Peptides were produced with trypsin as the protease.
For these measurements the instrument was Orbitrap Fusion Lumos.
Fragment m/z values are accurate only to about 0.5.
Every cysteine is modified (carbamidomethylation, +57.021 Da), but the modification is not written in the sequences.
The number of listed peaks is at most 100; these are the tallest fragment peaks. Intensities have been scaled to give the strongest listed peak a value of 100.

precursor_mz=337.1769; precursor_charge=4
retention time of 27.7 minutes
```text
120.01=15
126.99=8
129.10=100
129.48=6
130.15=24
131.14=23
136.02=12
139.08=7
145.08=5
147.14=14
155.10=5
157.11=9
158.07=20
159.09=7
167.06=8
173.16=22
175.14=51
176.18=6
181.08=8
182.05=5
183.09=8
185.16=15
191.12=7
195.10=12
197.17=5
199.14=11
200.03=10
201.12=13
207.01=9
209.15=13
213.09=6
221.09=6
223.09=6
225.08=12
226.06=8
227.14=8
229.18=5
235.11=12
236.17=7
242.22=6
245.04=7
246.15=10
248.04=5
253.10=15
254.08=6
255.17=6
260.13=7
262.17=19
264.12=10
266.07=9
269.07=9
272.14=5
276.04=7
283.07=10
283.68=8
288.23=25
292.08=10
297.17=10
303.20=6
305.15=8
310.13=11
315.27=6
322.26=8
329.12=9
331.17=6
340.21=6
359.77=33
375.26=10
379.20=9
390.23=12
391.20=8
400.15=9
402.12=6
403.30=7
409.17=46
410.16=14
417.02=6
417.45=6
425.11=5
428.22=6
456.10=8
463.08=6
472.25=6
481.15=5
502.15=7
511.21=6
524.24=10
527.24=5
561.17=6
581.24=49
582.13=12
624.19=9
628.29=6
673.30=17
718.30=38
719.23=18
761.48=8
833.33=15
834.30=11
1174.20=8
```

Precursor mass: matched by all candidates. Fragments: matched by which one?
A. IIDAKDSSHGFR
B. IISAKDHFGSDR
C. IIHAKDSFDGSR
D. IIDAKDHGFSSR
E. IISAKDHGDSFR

E fits best. A count of matched b and y ions gives 9 for A, 12 for B, 9 for C, 9 for D and 14 for E.

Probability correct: 99%
Ion assignments: 120.01 is imm F; 157.11 is y1-H2O; 158.07 is y1-NH3; 175.14 is y1; 199.14 is a2; 209.15 is b2-H2O; 305.15 is y2-NH3; 322.26 is y2; 359.77 is y6 2+; 409.17 is y3; 410.16 is y3 isotope; 481.15 is y8 2+; 524.24 is y4; 581.24 is y5; 582.13 is y5 isotope; 628.29 is b6; 718.30 is y6; 719.23 is y6 isotope; 833.33 is y7